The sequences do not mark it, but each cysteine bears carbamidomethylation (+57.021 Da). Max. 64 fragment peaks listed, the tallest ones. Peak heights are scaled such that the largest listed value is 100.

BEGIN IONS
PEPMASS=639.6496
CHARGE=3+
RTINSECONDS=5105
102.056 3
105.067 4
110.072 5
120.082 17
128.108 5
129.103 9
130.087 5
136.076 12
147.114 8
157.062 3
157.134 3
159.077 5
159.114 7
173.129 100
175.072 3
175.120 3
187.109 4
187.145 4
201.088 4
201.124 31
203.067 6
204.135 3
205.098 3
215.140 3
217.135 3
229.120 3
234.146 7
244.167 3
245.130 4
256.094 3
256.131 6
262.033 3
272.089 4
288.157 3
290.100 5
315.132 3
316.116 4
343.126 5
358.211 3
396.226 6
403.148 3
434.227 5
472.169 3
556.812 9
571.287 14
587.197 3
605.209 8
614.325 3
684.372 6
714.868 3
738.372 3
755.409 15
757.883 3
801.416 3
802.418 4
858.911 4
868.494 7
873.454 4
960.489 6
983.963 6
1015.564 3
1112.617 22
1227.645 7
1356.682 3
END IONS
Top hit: SISN[Deamidated]SAEDPFIAIHAESK (very high)
Calculated monoisotopic mass: 1915.9163 Da
Precursor mass error: +5.5 ppm
Explained intensity: 71%
Bond coverage: 14 of 17
Order not shown by the fragments: S1-I2, S5-A6, A15-E16
Fragment matches: y1 (147.114) | y2 (234.146) | y4 (434.227) | y5 (571.287) | y6 (684.372) | y7 (755.409) | y8 (868.494) | y9 (1015.564) | y10 (1112.617) | y10++ (556.812) | y11 (1227.645) | y11++ (614.325) | y12 (1356.682) | y14++ (757.883) | y16++ (858.911) | b2 (201.124) | b3 (288.157) | y1-H2O (129.103) | y1-NH3 (130.087) | a2 (173.129) | SA internal (159.077) | SN[Deamidated]-CO internal (175.072) | AE internal (201.088) | SN[Deamidated] internal (203.067) | PF-CO internal (217.135) | PF internal (245.130) | SN[Deamidated]S-H2O internal (272.089) | SN[Deamidated]S internal (290.100) | AED internal (316.116) | N[Deamidated]SAE internal (403.148) | imm(E) (102.056) | imm(H) (110.072) | imm(F) (120.082)

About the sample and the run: The material is from Homo sapiens. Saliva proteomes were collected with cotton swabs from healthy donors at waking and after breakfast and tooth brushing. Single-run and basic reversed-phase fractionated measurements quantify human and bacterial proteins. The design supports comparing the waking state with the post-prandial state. Recorded for this sample: material: saliva; clinical group: healthy. Acquired with HCD fragmentation.